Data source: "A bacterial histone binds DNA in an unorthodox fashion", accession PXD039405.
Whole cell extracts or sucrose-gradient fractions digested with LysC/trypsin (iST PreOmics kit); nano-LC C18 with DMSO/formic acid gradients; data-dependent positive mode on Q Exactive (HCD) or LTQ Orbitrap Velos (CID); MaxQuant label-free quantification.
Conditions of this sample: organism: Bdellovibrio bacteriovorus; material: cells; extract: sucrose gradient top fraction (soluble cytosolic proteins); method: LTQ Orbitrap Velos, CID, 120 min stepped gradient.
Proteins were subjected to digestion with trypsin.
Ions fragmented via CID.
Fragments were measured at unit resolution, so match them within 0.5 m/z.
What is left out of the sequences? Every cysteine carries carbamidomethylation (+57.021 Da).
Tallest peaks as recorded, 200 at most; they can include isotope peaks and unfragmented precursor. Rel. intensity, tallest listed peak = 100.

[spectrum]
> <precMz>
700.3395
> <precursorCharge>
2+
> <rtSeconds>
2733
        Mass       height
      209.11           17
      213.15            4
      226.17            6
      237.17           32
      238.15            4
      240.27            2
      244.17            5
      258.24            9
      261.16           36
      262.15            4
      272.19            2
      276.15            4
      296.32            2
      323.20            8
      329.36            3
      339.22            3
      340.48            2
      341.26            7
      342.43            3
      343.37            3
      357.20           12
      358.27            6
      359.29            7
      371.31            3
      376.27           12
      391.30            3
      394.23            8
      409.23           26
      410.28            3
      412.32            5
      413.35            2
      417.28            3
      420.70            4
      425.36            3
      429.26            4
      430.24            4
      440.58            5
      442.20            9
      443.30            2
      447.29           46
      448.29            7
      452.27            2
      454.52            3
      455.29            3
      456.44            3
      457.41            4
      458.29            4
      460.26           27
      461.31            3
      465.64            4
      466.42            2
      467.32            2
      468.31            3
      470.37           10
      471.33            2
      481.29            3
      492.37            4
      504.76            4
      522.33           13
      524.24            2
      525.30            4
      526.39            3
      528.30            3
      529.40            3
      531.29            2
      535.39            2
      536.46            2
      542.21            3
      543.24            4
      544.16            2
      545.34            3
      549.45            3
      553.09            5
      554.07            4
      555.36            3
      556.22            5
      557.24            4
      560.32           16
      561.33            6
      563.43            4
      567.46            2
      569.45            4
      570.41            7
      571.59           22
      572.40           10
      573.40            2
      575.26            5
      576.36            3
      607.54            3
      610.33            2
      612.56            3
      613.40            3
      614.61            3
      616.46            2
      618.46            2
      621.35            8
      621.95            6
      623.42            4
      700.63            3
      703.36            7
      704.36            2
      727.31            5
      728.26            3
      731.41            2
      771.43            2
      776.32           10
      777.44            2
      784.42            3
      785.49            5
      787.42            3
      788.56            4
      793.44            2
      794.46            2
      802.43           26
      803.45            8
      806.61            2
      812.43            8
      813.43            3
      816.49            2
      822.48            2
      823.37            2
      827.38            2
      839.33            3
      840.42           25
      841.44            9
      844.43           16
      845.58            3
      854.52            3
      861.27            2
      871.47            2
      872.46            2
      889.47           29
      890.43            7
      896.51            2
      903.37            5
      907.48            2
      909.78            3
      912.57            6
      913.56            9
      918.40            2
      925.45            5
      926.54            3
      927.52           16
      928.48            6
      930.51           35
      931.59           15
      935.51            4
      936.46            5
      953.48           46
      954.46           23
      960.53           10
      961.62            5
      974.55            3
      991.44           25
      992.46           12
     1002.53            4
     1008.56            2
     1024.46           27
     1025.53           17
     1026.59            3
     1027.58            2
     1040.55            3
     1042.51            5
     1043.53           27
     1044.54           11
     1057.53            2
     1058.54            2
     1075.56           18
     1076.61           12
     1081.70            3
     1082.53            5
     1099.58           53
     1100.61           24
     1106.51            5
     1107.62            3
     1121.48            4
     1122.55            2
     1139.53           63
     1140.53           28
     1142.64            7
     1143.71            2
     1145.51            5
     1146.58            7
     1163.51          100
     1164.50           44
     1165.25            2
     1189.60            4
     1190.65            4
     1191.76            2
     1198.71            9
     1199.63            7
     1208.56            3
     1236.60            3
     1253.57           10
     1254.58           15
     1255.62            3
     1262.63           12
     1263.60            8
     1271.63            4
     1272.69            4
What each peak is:
  261.16 y2 +NK
  376.27 y3 +D
  447.29 y4 +A
  560.32 y5 +I
  787.42 y7 +NL
  394.23 y7 2+
  844.43 y8 +G
  991.44 y9 +M[+15.9949]
  1106.51 y10 +D
  1163.51 y11 +G
  1262.63 y12 +V
  237.17 b2 +HV
  409.23 b4 +GD
  556.22 b5 +M[+15.9949]
  727.31 b7 +GN
  840.42 b8 +L
  953.48 b9 +I
  1024.46 b10 +A
  1139.53 b11 +D
  1253.57 b12 +N
  429.26 y4-H2O
  1145.51 y11-H2O
  276.15 b3-H2O
  823.37 b8-NH3
  936.46 b9-NH3
  1121.48 b11-H2O
  209.11 a2
  410.28 b4 13C
  448.29 y4 13C
  561.33 y5 13C
  728.26 b7 13C
  841.44 b8 13C
  845.58 y8 13C
  954.46 b9 13C
  992.46 y9 13C
  1025.53 b10 13C
  1107.62 y10 13C
  1140.53 b11 13C
  1164.50 y11 13C
  1263.60 y12 13C
Top hit: HVGDM[+15.9949]GNLIADNK (prob. 0.99)
PTMs: oxidation on M5
Elemental formula: C57H94N18O21S
Matched intensity: 44%
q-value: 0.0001
Neutral mass: 1398.664 Da
Order taken from the database: none